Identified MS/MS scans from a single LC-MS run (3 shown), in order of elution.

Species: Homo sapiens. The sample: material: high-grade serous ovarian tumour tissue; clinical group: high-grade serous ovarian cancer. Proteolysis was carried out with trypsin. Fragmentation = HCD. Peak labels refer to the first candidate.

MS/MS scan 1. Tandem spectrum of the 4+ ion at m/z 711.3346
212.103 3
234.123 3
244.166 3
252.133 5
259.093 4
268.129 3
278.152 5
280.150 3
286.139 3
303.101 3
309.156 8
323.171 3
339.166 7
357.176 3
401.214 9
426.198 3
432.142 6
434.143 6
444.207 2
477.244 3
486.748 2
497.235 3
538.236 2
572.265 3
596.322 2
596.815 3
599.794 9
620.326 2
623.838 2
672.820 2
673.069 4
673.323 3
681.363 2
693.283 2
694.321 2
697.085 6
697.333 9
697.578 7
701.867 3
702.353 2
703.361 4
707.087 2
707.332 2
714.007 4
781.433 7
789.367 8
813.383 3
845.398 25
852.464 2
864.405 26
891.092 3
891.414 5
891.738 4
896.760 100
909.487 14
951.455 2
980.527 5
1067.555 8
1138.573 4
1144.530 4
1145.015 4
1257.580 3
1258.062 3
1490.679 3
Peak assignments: 401.214 y3 +PER; 486.748 y9²⁺; 599.794 y11²⁺ +PE; 714.007 y19³⁺; 789.367 y21³⁺ +PE; 845.398 y23³⁺ +PA; 864.405 y24³⁺ +G; 896.760 y25³⁺ +P; 672.820 y25⁴⁺; 697.085 y26⁴⁺ +P; 252.133 b3 +GPP; 309.156 b4 +G; 477.244 b6 +PA; 234.123 b3-H2O; 707.087 precursor-NH3⁴⁺; 323.171 internal PGPA; 673.069 y25⁴⁺ M+1; 673.323 y25⁴⁺ M+2; 697.333 y26⁴⁺ M+1; 697.578 y26⁴⁺ M+2; 707.332 precursor-NH3⁴⁺ M+1
Putative peptide: GPPGPAPEPEREAETEPERGAGTEPER (prob. 90%)
Calculated monoisotopic mass: 2841.3165 Da

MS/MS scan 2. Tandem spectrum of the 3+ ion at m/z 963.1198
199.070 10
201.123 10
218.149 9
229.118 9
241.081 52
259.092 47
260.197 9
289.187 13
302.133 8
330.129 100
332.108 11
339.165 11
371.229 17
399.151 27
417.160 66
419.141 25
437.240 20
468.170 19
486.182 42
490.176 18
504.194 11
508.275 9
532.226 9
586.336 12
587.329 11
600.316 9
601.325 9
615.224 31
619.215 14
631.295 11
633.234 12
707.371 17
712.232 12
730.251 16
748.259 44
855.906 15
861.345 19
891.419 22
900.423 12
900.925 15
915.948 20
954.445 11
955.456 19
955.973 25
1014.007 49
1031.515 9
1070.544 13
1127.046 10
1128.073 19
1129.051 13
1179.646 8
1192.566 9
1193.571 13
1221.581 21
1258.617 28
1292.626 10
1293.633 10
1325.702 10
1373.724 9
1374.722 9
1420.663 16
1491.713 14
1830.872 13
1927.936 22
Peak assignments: 218.149 y2 +AK; 289.187 y3 +A; 1221.581 y10; 1292.626 y11 +A; 1420.663 y13 +GA; 1491.713 y14 +A; 1830.872 y17 +PLE; 915.948 y17²⁺; 1927.936 y18 +P; 1014.007 y19²⁺ +V; 1070.544 y20²⁺ +L; 1128.073 y21²⁺ +D; 1192.566 y22²⁺ +E; 259.092 b2 +(+42.01)-SE; 330.129 b3 +A; 417.160 b4 +S; 504.194 b5 +S; 633.234 b6 +E; 748.259 b7 +D; 861.345 b8 +L; 201.123 y2-NH3; 955.456 y18-H2O²⁺; 955.973 y18-NH3²⁺; 241.081 b2-H2O; 399.151 b4-H2O; 486.182 b5-H2O; 615.224 b6-H2O; 730.251 b7-H2O; 302.133 a3; 229.118 internal DL; 332.108 internal SED; 419.141 internal SSED; 437.240 internal PPLE; 508.275 internal PPLEA; 1293.633 y11 M+1
Putative peptide: (+42.01)-SEASSEDLVPPLEAGAAPYREEEEAAK (prob. 99%)
Calculated monoisotopic mass: 2886.3407 Da

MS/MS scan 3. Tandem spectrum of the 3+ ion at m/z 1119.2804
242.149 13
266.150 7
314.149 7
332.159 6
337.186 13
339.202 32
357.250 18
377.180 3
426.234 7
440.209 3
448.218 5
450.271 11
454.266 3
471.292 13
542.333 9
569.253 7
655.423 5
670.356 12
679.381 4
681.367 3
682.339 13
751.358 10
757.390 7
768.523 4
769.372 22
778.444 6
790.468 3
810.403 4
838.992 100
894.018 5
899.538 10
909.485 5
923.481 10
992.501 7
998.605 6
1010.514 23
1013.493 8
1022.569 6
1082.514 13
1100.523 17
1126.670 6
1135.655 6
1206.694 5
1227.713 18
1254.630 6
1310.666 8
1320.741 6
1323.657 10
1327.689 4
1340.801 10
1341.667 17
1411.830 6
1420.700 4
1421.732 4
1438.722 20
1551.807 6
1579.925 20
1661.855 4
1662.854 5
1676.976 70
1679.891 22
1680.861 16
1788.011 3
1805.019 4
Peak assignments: 357.250 y3 +PLK; 471.292 y4 +N; 542.333 y5 +A; 899.538 y8 +MLL; 450.271 y8²⁺; 998.605 y9 +V; 1126.670 y10 +Q; 1227.713 y11 +T; 1340.801 y12 +I; 1411.830 y13 +A; 1579.925 y15 +PA; 790.468 y15²⁺; 1676.976 y16 +P; 838.992 y16²⁺; 1805.019 y17 +Q; 242.149 b2 +LQ; 339.202 b3 +P; 810.403 b8; 923.481 b9 +L; 1010.514 b10 +S; 1254.630 b12 +PF; 1341.667 b13 +S; 1438.722 b14 +P; 1551.807 b15 +I; 454.266 y4-NH3; 1788.011 y17-NH3; 894.018 y17-H2O²⁺; 992.501 b10-H2O; 1323.657 b13-H2O; 1420.700 b14-H2O; 1661.855 b16-H2O; 1662.854 b16-NH3; 266.150 internal PPA; 314.149 internal SPF-H2O; 332.159 internal SPF; 337.186 internal PPAA; 426.234 internal SPIQ; 569.253 internal PPSGTE; 670.356 internal PFSPIQ
Putative peptide: LQPPSGTELSPFSPIQPPAAITQVMLLANPLK (prob. 99%)
Calculated monoisotopic mass: 3354.8261 Da